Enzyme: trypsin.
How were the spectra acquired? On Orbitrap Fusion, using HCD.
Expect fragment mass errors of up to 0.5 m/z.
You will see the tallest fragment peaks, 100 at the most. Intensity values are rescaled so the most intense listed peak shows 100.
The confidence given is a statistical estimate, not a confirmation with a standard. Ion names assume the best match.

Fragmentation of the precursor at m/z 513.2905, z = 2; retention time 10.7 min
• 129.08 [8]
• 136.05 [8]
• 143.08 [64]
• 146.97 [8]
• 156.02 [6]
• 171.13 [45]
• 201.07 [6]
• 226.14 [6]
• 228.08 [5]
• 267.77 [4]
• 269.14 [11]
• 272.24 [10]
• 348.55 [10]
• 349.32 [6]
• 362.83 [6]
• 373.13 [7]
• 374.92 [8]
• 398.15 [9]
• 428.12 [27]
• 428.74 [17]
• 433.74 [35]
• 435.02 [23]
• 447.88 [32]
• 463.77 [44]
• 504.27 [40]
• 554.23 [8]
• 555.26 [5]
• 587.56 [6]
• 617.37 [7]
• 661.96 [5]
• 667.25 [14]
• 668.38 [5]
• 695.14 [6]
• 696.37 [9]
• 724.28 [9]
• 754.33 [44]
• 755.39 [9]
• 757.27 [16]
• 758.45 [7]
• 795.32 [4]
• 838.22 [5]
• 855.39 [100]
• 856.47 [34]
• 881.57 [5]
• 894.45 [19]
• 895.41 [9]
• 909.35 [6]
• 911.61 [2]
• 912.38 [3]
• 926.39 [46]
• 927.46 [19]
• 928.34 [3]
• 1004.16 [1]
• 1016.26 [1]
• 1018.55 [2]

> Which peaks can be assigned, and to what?
y2+ +HI 269.14
y3+ +E 398.15
y4+ +R 554.23
y5+ +L 667.25
y6+ +S 754.33
y7+ +T 855.39
y7++ 428.12
y8+ +A 926.39
y8++ 463.77
b2+ +VA 171.13
b3+ +T 272.24
b7+ 757.27
b8+ +H 894.45
b8++ 447.88
y8-NH3+ 909.35
a2+ 143.08
precursor-H2O++ 504.27
y5+ M+1 668.38
y6+ M+1 755.39
b7+ M+1 758.45
y7+ M+1 856.47
b8+ M+1 895.41
y8+ M+1 927.46

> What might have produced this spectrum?
VATSLREHI (confidence 99%)